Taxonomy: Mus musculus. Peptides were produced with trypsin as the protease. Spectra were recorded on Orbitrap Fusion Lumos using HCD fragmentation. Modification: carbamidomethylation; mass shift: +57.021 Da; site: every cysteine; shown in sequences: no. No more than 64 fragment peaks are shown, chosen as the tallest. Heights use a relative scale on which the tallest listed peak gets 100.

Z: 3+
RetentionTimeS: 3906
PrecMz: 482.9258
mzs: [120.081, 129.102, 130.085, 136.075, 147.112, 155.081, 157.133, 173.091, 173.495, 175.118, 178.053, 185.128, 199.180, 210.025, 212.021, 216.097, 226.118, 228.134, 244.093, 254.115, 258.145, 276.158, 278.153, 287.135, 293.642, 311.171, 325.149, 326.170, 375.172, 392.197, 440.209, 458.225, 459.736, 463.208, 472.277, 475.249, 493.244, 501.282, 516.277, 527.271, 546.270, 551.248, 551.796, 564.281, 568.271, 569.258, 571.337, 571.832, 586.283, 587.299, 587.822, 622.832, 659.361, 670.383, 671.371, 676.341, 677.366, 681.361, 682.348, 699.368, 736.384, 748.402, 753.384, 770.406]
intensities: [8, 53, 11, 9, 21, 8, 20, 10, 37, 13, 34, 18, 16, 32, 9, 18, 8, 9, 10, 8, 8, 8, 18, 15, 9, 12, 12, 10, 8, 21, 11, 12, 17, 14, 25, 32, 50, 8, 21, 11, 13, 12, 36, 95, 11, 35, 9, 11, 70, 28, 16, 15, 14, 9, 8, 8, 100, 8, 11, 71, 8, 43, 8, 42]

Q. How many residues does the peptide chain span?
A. A total of 13 residues.

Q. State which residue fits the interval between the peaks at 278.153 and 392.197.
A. The residue matching the gap of 114.044 is asparagine (N), residue mass 114.043.

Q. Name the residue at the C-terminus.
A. It is lysine (K).

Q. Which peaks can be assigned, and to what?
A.
y1-H2O 129.102
y1-NH3 130.085
y1 147.112
int. AT-H2O 155.081
int. LA-CO 157.133
int. AT 173.091
int. LA 185.128
int. TN 216.097
y2 278.153
int. ATN 287.135
b5++ 293.642
b3-H2O 311.171
y3-NH3 375.172
y3 392.197
b4 458.225
y4 493.244
y5-H2O 546.270
y5 564.281
b5-H2O 568.271
b5-NH3 569.258
b5 586.283
y6-H2O 659.361
a6 671.371
y6 677.366
b6-H2O 681.361
b6-NH3 682.348
b6 699.368
y7 748.402
b7-NH3 753.384
b7 770.406

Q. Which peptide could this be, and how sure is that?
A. KAEEQLALATNMK
Reliability: 0.99

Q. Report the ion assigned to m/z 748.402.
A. m/z 748.402 is labelled y7, which refers to the last 7 residues (ALATNMK), charge 1+.

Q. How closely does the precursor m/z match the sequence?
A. The m/z should be 482.9255 in theory, so the error is +0.5 ppm.

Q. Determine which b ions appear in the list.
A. b4, b5, b6 and b7.

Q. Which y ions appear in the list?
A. y1, y2, y3, y4, y5, y6 and y7.